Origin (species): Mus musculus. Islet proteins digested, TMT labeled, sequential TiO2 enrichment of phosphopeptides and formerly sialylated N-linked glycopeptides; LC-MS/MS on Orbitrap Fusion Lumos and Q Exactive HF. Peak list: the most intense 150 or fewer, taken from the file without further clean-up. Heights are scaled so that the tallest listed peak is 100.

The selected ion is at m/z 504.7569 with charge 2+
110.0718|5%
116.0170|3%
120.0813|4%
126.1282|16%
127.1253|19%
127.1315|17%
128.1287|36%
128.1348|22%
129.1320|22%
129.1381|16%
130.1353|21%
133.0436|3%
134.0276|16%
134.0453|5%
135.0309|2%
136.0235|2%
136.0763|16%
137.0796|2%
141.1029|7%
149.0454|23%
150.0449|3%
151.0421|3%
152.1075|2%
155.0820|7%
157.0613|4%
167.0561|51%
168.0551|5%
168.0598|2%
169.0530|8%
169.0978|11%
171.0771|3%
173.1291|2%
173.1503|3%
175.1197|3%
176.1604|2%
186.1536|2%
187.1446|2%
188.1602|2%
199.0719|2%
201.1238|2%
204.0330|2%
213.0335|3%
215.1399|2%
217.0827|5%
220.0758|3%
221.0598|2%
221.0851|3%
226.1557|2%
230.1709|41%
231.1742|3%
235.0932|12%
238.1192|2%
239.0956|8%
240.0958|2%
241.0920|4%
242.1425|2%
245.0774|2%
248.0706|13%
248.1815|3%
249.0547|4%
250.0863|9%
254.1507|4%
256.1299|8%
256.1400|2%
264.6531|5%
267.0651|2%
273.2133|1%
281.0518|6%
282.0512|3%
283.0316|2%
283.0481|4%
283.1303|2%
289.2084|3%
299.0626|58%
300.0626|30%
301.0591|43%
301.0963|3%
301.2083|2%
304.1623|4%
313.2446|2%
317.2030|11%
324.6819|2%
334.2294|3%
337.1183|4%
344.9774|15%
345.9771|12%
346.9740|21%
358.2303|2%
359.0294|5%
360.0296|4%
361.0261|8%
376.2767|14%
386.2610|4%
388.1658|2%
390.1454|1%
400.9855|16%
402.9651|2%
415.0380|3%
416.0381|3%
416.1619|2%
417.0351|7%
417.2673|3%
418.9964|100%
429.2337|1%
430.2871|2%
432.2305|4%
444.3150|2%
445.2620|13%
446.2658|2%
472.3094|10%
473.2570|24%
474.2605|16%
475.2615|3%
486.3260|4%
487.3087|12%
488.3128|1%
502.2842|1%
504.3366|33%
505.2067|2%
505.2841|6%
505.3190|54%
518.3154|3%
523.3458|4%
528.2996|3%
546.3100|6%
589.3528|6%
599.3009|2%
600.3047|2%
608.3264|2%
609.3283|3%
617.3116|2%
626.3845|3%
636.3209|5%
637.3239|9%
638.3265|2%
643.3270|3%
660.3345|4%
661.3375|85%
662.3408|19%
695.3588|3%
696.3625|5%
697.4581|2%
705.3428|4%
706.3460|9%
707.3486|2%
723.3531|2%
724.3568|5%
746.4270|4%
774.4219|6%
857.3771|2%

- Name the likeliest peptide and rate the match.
  #1 [TMT6plex]-SQTN[Deamidated]LTD - 0.99

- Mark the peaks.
  reporter ion = 126.1282, reporter ion = 127.1253, reporter ion = 127.1315, reporter ion = 128.1287, reporter ion = 128.1348, reporter ion = 129.1320, reporter ion = 129.1381, reporter ion = 130.1353, y1 = 134.0453, y2-H2O = 217.0827, intact tag = 230.1709, intact tag iso1 = 231.1742, y2 = 235.0932, a1 = 289.2084, b1 = 317.2030, a2 = 417.2673, b2 = 445.2620, b2 iso1 = 446.2658, a3 = 518.3154, b3-H2O = 528.2996, b3 = 546.3100, b4-H2O = 643.3270, b4 = 661.3375, b4 iso1 = 662.3408, a5 = 746.4270, b5 = 774.4219

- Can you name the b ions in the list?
  b1, b2, b3, b4 and b5.

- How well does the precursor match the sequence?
  The computed m/z is 504.7560; the error is therefore +1.8 ppm.

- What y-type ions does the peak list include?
  y1 and y2.

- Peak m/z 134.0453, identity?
  The peak at m/z 134.0453 is y1: the last residue (D), charge 1+.